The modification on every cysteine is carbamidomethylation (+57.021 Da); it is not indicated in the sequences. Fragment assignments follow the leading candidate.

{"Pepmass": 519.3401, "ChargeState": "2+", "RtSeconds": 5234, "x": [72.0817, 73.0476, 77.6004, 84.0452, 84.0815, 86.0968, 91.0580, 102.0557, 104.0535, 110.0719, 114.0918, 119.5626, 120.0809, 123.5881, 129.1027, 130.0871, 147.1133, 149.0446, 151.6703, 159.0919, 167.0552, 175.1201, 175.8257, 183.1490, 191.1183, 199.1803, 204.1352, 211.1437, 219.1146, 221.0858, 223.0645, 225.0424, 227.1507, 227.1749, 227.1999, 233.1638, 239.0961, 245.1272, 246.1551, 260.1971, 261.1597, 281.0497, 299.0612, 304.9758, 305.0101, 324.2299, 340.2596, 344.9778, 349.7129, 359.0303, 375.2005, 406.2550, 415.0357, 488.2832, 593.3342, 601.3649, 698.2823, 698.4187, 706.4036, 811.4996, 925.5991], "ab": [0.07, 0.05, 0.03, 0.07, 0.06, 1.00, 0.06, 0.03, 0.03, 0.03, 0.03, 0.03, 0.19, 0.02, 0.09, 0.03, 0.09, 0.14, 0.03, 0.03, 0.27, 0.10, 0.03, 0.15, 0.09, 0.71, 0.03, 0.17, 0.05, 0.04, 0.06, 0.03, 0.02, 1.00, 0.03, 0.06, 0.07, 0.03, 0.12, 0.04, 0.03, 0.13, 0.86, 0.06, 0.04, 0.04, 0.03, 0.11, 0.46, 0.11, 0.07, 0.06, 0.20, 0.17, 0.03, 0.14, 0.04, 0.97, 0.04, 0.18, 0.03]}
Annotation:
* 175.12 = y1
* 246.16 = y2
* 375.20 = y3
* 488.28 = y4
* 601.36 = y5
* 698.42 = y6
* 349.71 = y6^2
* 811.50 = y7
* 406.26 = y7^2
* 227.17 = b2
* 340.26 = b3
* 199.18 = a2
* 183.15 = internal LP-CO
* 211.14 = internal LP
* 324.23 = internal LLP
* 84.05 = imm(E-H2O)
* 86.10 = imm(L/I)
* 102.06 = imm(E)
Candidate: LLLPLLEAR (confidence 0.99)
PTMs: none | Monoisotopic mass: 1036.6645 Da | Precursor mass error: +1.1 ppm | Matched intensity: 61% | Neutral mass: 1036.666 Da | Order not shown by the fragments: none

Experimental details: Protein cleavage by trypsin. The measurements used Q Exactive HF-X as the mass spectrometer and HCD for fragmentation.